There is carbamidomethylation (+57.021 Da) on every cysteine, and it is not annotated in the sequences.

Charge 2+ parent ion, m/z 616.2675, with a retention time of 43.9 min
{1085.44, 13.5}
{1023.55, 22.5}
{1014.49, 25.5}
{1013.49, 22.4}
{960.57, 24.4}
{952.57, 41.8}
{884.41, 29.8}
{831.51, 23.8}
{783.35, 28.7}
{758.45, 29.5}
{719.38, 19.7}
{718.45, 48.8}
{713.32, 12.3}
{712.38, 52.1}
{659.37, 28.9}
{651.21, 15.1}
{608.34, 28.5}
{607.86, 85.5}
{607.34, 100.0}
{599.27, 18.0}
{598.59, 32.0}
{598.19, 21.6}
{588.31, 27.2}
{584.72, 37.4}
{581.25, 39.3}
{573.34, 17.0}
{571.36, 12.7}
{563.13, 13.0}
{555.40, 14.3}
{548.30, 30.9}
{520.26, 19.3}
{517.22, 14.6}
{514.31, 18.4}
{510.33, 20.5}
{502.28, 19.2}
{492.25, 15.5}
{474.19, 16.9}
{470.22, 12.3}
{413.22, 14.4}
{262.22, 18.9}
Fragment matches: y4 (510.33) | y5 (581.25) | y6 (712.38) | y7 (783.35) | y8 (884.41) | y9 (1013.49) | b5 (520.26) | b6 (651.21) | b10 (1085.44) | b5-H2O (502.28) | y4-H2O or a5 (492.25) | precursor-H2O²⁺ (607.34) | y6+i (713.32)
Leading candidate: AFETAMAM(ox)ESK (0.99)
Calculated monoisotopic mass: 1230.5261 Da | Error: -4.6 ppm | Matched intensity: 36% | Cleavages seen: 7 of 10 | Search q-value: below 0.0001 | Protein: Uncharacterized protein (AB1Y20_021366, A0AB34JJX3) | Position in protein: 327-337 | Neutral mass: 1230.520 Da | Residues the ladder does not order: A1-F2, M8-S10

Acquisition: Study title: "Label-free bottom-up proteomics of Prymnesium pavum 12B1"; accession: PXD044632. Taxon: Prymnesium parvum. The sample: strain: 12B1; material: lyophilized cell pellet; extract: tryptic peptides (urea/SDS lysate). Enzyme: trypsin. Spectra were acquired by CID fragmentation; the instrument was Orbitrap Fusion. Fragment m/z values are accurate only to about 0.5.